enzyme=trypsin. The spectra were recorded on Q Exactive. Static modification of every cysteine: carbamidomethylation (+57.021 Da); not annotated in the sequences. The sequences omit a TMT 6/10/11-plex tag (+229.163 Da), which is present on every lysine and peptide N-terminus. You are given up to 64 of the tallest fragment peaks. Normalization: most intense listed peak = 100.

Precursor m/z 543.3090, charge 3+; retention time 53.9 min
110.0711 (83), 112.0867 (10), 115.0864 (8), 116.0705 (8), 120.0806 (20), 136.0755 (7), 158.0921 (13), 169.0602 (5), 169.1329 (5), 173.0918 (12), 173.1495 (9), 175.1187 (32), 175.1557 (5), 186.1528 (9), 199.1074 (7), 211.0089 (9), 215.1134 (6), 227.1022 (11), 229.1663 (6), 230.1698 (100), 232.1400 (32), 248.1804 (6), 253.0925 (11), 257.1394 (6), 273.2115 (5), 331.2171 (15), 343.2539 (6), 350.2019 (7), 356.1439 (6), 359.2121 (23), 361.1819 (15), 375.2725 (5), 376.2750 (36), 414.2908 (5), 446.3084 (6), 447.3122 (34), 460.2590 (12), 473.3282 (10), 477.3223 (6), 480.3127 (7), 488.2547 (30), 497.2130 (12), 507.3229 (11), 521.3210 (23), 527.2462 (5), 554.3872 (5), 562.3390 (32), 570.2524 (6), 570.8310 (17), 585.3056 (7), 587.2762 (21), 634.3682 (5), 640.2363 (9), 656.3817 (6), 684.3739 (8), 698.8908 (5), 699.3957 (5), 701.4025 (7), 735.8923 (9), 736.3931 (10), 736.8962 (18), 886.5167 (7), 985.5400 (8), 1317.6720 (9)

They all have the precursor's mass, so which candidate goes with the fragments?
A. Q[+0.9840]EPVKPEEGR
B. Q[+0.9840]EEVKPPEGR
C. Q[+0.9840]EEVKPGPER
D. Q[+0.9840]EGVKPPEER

The answer is A.

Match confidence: 99%
Assigned peaks: 175.1187 -> y1 | 232.1400 -> y2 | 361.1819 -> y3 | 587.2762 -> y5 | 570.8310 -> y8^2 | 359.2121 -> b1 | 488.2547 -> b2 | 585.3056 -> b3 | 684.3739 -> b4 | 521.3210 -> b5^2 | 634.3682 -> b7^2 | 698.8908 -> b8^2 | 158.0921 -> y1-NH3 | 215.1134 -> y2-NH3 | 570.2524 -> y5-NH3 | 331.2171 -> a1 | 460.2590 -> a2 | 656.3817 -> a4 | 356.1439 -> int. PEE | 554.3872 -> int. PVK | 112.0867 -> Imm-R-NH3 | 230.1698 -> whole tag | 699.3957 -> b8^2 13C